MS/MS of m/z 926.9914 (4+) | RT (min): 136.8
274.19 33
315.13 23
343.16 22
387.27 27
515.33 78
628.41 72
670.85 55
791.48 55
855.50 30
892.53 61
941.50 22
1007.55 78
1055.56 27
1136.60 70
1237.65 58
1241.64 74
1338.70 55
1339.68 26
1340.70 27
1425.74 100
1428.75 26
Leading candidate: ILANASATIAEGEVLQLTAAQDVSTTEDTYIQIVR (90%)
Modified residues: none | Bonds covered: 15 of 34 | Neutral mass: 3703.936 Da | Stretches of unproven order: I1-I9, A10-E11, G12-E13, L15-V23, V34-R35
Fragment assignments: {"y12": 1425.74, "y4": 515.33, "y8": 1007.55, "b13": 1241.64, "y5": 628.41, "y9": 1136.60, "y7": 892.53, "y10": 1237.65, "y11": 1338.70, "y6": 791.48, "y2": 274.19, "b9": 855.50, "y3": 387.27, "b11": 1055.56, "b14": 1340.70, "int. AQD": 315.13, "int. QDV": 343.16}

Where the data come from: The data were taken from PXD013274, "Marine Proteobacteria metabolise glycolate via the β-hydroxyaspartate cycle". The sample under study is from Paracoccus denitrificans PD1222. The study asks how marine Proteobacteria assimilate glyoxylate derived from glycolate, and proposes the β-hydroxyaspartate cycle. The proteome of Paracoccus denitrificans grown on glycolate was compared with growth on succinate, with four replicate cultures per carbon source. Recorded for this sample: strain: PD1222; material: cells; time: mid-exponential phase; extract: SDS lysate, tryptic peptides (SP3). The proteins underwent trypsin digestion. The instrument was Q Exactive.